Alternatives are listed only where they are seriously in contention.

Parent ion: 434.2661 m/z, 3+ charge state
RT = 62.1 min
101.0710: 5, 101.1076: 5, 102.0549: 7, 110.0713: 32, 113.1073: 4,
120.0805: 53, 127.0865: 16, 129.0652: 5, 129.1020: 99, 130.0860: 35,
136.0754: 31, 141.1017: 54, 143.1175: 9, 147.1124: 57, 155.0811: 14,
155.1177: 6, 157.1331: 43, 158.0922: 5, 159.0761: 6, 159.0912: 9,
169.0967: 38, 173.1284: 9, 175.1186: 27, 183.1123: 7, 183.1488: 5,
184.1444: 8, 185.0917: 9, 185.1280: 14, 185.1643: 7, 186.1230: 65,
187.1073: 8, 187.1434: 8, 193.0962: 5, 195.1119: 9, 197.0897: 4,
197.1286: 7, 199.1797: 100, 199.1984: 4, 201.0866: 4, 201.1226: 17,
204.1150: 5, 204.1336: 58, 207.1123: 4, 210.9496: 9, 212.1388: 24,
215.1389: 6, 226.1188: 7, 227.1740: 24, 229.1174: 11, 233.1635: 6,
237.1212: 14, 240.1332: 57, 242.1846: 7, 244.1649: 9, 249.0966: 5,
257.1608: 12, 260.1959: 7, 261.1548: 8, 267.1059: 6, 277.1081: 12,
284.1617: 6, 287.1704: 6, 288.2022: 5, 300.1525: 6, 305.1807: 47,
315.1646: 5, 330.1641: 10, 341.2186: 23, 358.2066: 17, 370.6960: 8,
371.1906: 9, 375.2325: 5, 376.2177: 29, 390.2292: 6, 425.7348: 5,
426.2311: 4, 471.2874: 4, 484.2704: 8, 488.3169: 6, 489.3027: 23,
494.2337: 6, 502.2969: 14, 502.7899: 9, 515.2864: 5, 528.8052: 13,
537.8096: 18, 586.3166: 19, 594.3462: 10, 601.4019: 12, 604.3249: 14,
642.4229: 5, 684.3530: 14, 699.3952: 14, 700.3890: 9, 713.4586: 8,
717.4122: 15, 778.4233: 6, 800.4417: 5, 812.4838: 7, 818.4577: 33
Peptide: LLAK[Carbamidomethyl]TLDLATGK
Match probability: 0.75
Other contenders: another sequence or form - 0.25
Ions assigned: 101.1076 (immonium K), 129.1020 (y1-H2O), 130.0860 (y1-NH3), 147.1124 (y1), 186.1230 (y2-H2O), 187.1073 (y2-NH3), 199.1797 (a2), 204.1336 (y2), 227.1740 (b2), 233.1635 (b4-H2O^2), 287.1704 (y3-H2O), 300.1525 (internal-DLA), 305.1807 (y3), 330.1641 (internal-TLD), 358.2066 (y4-H2O), 376.2177 (y4), 471.2874 (y5-H2O), 489.3027 (y5), 528.8052 (y10-H2O^2), 537.8096 (y10^2), 586.3166 (y6-H2O), 594.3462 (y11^2), 604.3249 (y6), 699.3952 (y7-H2O), 700.3890 (y7-NH3), 717.4122 (y7), 800.4417 (y8-H2O), 812.4838 (b7), 818.4577 (y8)

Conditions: Proteolytic enzyme: trypsin. Acquired on Q Exactive with HCD.